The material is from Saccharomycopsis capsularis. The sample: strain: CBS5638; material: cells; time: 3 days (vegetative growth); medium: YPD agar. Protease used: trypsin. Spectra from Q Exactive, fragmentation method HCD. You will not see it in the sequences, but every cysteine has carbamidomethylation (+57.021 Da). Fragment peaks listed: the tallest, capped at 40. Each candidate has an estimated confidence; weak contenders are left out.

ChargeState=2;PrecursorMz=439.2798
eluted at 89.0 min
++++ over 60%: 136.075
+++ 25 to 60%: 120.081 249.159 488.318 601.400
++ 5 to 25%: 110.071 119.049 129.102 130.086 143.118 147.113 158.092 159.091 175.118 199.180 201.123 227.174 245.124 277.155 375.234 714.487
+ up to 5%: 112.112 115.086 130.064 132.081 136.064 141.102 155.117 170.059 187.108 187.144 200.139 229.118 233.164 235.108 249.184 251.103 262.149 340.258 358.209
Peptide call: YILLLSR, secure, 99%
Elemental formula: C42H72N10O10 | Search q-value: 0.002 | Order not fixed by the main ion series: none
Annotation: {"imm(Y)": 136.075, "y1-NH3+": 158.092, "y1+": 175.118, "IL-CO internal": 199.180, "LS internal": 201.123, "IL internal": 227.174, "y2-NH3+": 245.124, "a2+": 249.159, "y2+": 262.149, "b2+": 277.155, "ILL internal": 340.258, "y3-NH3+": 358.209, "y3+": 375.234, "y4+": 488.318, "y5+": 601.400, "y6+": 714.487}